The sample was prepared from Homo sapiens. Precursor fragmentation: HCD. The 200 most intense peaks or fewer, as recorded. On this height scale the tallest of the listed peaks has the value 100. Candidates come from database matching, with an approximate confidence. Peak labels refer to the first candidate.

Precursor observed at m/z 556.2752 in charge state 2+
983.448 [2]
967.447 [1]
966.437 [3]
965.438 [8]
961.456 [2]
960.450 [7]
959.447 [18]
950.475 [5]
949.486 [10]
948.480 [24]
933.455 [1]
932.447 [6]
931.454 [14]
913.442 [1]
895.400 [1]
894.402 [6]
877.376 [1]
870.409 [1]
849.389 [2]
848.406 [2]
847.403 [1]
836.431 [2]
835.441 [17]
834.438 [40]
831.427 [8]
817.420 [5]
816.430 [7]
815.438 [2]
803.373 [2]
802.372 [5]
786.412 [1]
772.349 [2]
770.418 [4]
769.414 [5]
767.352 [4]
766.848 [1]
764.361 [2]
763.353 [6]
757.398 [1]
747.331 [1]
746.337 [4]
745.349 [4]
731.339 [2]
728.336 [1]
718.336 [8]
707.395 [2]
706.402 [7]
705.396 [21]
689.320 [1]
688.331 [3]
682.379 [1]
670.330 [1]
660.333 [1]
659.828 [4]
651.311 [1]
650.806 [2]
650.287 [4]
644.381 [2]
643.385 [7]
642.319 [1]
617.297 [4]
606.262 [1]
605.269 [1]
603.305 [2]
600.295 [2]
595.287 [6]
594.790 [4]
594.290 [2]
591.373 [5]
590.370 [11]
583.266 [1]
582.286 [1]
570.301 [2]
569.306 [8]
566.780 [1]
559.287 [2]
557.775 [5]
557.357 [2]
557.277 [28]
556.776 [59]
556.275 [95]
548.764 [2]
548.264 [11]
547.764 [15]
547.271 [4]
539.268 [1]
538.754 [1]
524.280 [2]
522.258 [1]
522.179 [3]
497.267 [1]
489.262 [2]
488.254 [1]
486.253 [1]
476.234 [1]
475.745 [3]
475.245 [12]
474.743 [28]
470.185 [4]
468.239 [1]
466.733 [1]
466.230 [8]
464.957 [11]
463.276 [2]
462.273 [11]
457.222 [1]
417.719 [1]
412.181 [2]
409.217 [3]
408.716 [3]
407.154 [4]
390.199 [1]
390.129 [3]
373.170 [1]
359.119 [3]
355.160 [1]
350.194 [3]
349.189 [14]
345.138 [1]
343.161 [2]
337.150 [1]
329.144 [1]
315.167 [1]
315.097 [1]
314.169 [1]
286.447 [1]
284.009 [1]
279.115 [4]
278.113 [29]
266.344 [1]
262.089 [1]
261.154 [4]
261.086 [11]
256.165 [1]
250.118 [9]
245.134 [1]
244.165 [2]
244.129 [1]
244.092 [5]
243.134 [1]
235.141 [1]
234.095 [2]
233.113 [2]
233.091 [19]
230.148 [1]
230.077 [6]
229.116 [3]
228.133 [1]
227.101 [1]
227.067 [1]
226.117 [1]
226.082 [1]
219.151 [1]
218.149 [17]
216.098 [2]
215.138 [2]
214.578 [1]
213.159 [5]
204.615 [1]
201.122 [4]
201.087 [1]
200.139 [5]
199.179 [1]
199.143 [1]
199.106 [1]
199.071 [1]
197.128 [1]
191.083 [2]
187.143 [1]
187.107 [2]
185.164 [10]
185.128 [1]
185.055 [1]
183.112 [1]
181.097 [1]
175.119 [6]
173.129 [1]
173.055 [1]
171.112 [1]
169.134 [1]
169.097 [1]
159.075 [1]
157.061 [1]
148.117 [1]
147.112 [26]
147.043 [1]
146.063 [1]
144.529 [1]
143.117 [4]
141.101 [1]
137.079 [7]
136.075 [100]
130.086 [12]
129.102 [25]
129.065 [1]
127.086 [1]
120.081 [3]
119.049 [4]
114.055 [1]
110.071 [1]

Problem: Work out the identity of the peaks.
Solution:
mz,ion
147.11,y1
218.15,y2
349.19,y3
462.27,y4
590.37,y5
705.40,y6
834.44,y7
417.72,y7++
948.48,y8
474.74,y8++
278.11,b2
407.15,b3
522.18,b4
763.35,b6
894.40,b7
965.44,b8
129.10,y1-H2O
130.09,y1-NH3
200.14,y2-H2O
201.12,y2-NH3
816.43,y7-H2O
408.72,y7-H2O++
931.45,y8-NH3
466.23,y8-NH3++
261.09,b2-NH3
390.13,b3-NH3
745.35,b6-H2O
746.34,b6-NH3
877.38,b7-NH3
250.12,a2
547.27,precursor-H2O++
547.76,precursor-NH3++
556.28,precursor++
216.10,internal NE-CO
226.08,internal NE-H2O
244.09,internal NE
244.13,internal DK
245.13,internal LM
355.16,internal EDK-H2O
359.12,internal NED
373.17,internal EDK
486.25,internal EDKL
488.25,internal DKLM
136.08,imm. Y
137.08,imm. Y M+1
148.12,y1 M+1
219.15,y2 M+1
262.09,b2-NH3 M+1
279.12,b2 M+1
350.19,y3 M+1
409.22,y7-H2O++ M+1
463.28,y4 M+1
466.73,y8-NH3++ M+1
475.25,y8++ M+1
475.75,y8++ M+2
548.26,precursor-NH3++ M+1
548.76,precursor-NH3++ M+2
556.78,precursor++ M+1
557.28,precursor++ M+2
557.78,precursor++ M+3
591.37,y5 M+1
706.40,y6 M+1
764.36,b6 M+1
835.44,y7 M+1
895.40,b7 M+1
949.49,y8 M+1
966.44,b8 M+1
967.45,b8 M+2

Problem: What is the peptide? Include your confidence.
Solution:
* YNEDKLMAK (near certain)

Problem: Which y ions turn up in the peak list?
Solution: y1, y2, y3, y4, y5, y6, y7 and y8.

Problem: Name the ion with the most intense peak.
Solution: That peak, m/z 136.075, is imm. Y: the immonium ion of tyrosine.

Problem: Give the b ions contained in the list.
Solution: b2, b3, b4, b6, b7 and b8.

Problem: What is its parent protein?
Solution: POTE ankyrin domain family member B2 (POTEB2, H3BUK9), residues 211 to 219; the same sequence is also encoded elsewhere (other genes: 11).